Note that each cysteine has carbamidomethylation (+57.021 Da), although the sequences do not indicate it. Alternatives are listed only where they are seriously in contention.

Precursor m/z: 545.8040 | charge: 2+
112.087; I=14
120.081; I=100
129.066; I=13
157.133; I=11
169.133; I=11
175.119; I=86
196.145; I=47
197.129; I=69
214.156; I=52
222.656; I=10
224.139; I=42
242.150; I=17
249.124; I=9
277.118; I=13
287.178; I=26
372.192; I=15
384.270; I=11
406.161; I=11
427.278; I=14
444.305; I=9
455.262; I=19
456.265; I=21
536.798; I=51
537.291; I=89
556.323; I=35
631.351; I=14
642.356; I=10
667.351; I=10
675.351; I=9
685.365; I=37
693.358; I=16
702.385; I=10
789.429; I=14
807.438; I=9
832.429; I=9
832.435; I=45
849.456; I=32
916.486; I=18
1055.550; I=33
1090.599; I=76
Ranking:
- QLFEELRR (confidence 99%)
Mods: none | Formula: C48H79N15O14 | Monoisotopic mass: 1089.5931 Da | Explained intensity: 67% | Cleavages seen: 5 of 7 | Order not fixed by the main ion series: Q1-L2, L6-R7
Interpreted peaks: 112.087 Imm-R-NH3; 120.081 Imm-F; 175.119 y1; 214.156 a2; 224.139 b2-H2O; 242.150 b2; 249.124 int(FE-CO); 277.118 int(FE); 287.178 y4++; 372.192 b3-NH3; 406.161 int(FEE); 427.278 y3-NH3; 444.305 y3; 536.798 precursor-H2O++; 537.291 precursor-NH3++; 556.323 y4-NH3; 685.365 y5-NH3; 702.385 y5; 832.429 y6-NH3; 849.456 y6; 916.486 b7; 1090.599 precursor

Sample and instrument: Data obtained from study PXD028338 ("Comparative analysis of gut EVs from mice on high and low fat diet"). Material from Mus musculus was analysed. Recorded for this sample: material: small intestine-derived extracellular vesicles; treatment: high-fat diet; extract: ultracentrifugation and sucrose cushion EV pellet. Proteolysis was carried out with trypsin. Instrument used: Q Exactive HF.